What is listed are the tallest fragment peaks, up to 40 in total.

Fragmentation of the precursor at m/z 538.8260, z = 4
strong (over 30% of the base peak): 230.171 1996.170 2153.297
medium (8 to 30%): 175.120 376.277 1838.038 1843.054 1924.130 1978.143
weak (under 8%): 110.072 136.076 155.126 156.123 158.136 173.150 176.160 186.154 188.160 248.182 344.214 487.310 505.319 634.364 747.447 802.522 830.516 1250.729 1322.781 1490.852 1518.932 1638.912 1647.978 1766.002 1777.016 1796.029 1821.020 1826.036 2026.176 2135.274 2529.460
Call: (tmt)-NK(tmt)EMSK(tmt)IEEK(tmt) [90%]
Calculated monoisotopic mass: 2151.2745 Da | Share of listed intensity explained: 21% | Source protein: Pleckstrin homology domain-containing family A member 5 (PLEKHA5, Q9HAU0) | Position in protein: 310-319 | Stretches of unproven order: K2-E3, M4-K6
Ions assigned: y1 376.277 | y2 505.319 | y3 634.364 | y4 747.447 | y7 1322.781 | b1 344.214 | b3 830.516 | b7 1518.932 | b8 1647.978 | b9 1777.016 | y2-H2O 487.310 | a3 802.522 | tag ion 230.171

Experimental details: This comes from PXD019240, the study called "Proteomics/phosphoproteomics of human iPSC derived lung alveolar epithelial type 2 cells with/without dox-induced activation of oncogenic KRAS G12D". Taxonomy: Homo sapiens. Sample conditions: strain: iPSC line with NKX2-1 GFP and SFTPC tdTomato reporters; material: iPSC-derived alveolar epithelial type 2 cells; genotype: doxycycline-inducible KRAS G12D in AAVS1; extract: whole proteome; tmt mix: doxycycline vs vehicle. Proteins were digested with trypsin. Which instrument? Q Exactive HF-X. Fragments with a clear isotope pattern were recalculated as singly charged ions.